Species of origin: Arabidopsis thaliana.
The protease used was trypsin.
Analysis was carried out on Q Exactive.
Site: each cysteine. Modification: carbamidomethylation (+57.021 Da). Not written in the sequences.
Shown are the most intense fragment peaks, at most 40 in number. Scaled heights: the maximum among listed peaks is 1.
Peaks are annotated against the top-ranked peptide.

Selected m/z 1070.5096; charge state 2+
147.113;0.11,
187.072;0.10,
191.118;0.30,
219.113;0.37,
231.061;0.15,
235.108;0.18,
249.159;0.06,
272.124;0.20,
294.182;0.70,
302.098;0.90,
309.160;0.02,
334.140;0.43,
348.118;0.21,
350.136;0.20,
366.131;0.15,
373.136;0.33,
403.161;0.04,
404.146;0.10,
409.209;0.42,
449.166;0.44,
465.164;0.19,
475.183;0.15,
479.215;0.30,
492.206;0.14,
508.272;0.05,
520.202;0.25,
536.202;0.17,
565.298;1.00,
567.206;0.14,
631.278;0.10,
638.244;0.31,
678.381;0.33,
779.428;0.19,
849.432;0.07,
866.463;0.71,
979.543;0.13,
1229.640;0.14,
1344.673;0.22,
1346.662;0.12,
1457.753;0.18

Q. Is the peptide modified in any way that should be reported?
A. No reportable modification.

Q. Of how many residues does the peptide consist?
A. 19 residues in total.

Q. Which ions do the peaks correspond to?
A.
y1 +K: 147.11
y2 +F: 294.18
y3 +D: 409.21
y4 +V: 508.27
y5 +G: 565.30
y6 +I: 678.38
y7 +T: 779.43
y8 +S: 866.46
y9 +I: 979.54
y11 +SY: 1229.64
y12 +D: 1344.67
y13 +I: 1457.75
b2 +FA: 219.11
b3 +D: 334.14
b4 +D: 449.17
b5 +A: 520.20
y8-NH3: 849.43
a2: 191.12
a5: 492.21
internal AD: 187.07
internal DD: 231.06
internal AY: 235.11
internal GVD: 272.12
internal ADD: 302.10
internal DSY-H2O: 348.12
internal DAY: 350.14
internal DSY: 366.13
internal ADDA: 373.14
internal DDAY: 465.16
internal YIDS: 479.22

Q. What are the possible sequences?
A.
  FADDAYIDSYISTIGVDFK (prob. 99%)

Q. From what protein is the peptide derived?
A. Ras-related protein RABD1 (RABD1, Q9ZRE2), residues 28 to 46.

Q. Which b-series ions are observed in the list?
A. b2, b3, b4 and b5.

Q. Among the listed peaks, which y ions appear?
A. y1, y2, y3, y4, y5, y6, y7, y8, y9, y11, y12 and y13.